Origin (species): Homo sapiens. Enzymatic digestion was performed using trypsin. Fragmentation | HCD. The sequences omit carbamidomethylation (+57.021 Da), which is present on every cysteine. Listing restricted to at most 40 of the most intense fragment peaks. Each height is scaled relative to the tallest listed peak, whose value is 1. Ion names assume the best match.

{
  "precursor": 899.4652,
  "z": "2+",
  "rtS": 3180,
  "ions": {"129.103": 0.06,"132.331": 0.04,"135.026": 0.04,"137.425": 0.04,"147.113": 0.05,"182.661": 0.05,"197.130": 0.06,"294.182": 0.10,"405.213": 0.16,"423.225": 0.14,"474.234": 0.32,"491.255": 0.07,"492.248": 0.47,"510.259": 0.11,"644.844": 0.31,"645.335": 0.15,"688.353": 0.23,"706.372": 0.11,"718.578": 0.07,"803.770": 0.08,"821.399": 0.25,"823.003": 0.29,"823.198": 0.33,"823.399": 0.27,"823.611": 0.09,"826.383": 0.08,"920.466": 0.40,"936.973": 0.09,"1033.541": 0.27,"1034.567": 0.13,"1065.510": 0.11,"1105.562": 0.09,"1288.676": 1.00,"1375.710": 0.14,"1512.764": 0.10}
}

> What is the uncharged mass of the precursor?
1796.916 Da, which is the difference m/z − 1.00728 multiplied by 2.

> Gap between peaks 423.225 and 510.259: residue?
That is a gap of 87.034, so it matches serine (S) (residue mass 87.032).

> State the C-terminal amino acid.
Lysine [K].

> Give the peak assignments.
129.103 y1-H2O+ | 147.113 y1+ | 294.182 a3+ | 405.213 b4-H2O+ | 423.225 b4+ | 491.255 y4+ | 492.248 b5-H2O+ | 510.259 b5+ | 644.844 y12++ | 645.335 b13-H2O++ | 688.353 y13++ | 706.372 y6+ | 821.399 y7+ | 920.466 y8+ | 1033.541 y9+ | 1288.676 y12+ | 1375.710 y13+

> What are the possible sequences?
  (pyro)-QPLTSPSALVDSKQESK (0.99)

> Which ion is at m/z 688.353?
The peak at m/z 688.353 is the ion y13++, which here means the last 13 residues (SPSALVDSKQESK), charge 2+.